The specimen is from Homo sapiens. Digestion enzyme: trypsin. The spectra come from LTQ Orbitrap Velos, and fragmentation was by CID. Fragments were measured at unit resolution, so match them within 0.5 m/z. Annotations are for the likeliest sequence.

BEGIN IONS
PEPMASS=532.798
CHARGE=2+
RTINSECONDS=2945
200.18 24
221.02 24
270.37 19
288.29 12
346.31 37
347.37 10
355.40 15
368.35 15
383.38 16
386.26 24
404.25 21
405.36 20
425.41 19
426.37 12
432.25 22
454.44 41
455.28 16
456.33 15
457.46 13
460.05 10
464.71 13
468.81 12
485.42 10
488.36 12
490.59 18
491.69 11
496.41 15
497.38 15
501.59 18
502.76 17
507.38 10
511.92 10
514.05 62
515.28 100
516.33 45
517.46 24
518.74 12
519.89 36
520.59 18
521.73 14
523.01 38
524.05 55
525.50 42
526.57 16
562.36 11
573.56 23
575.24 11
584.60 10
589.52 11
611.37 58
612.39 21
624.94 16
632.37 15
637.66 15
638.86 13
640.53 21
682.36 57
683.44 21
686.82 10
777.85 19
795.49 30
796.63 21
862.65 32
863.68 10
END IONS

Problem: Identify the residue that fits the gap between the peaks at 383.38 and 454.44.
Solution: Gap of 71.06 observed, consistent with residue mass 71.04 for alanine (A).

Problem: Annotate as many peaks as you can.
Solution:
288.29,y3
425.41,y4
611.37,y5
682.36,y6
795.49,y7
270.37,b3
383.38,b4
454.44,b5
640.53,b6
355.40,a4
524.05,prec-H2O(2+)
455.28,b5 13C
612.39,y5 13C
683.44,y6 13C

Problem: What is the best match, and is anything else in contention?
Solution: {"VGIIAWHPTA": "99%"}

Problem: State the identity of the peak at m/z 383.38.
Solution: Ion: b4. m/z: 383.38. Corresponds to the first 4 residues (VGII), charge 1+.

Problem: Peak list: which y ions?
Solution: y3, y4, y5, y6 and y7.

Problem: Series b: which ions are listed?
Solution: b3, b4, b5 and b6.

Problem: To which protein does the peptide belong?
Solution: Coronin-1B (CORO1B, Q9BR76), residues 135 to 144.